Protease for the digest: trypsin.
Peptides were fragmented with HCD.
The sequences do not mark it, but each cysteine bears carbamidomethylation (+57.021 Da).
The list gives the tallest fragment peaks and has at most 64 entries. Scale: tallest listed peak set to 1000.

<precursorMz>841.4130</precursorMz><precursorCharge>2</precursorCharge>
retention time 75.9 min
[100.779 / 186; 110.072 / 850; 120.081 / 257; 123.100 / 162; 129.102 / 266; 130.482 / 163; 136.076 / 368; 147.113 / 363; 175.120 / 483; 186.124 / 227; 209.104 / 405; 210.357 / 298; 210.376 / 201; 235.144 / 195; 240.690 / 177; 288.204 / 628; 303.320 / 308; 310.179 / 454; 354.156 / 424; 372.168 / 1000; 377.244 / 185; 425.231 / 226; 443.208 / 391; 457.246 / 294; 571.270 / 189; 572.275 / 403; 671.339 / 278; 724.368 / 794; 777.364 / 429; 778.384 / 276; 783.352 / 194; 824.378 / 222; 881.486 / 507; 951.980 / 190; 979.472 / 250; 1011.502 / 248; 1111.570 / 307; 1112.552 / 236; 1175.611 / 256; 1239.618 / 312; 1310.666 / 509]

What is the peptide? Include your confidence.
AYHAQTEPIVDFYK
Assignment confidence: confident

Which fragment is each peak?
- b3, 372.168
- immonium H, 110.072
- y12²⁺, 724.368
- y11, 1310.666
- y7, 881.486
- y2, 310.179
- b3-H2O, 354.156
- internal HA, 209.104
- y4, 572.275
- b4, 443.208
- immonium Y, 136.076
- y1, 147.113
- y10, 1239.618
- y9, 1111.570
- y3, 457.246
- y5, 671.339
- y1-H2O, 129.102
- immonium F, 120.081
- b9, 1011.502
- b7-H2O, 783.352
- b5, 571.270

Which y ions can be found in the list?
y1, y2, y3, y4, y5, y7, y9, y10, y11 and y12.

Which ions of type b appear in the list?
b3, b4, b5 and b9.

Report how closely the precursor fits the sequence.
The calculated m/z is 841.4147, so the error is -2.0 ppm.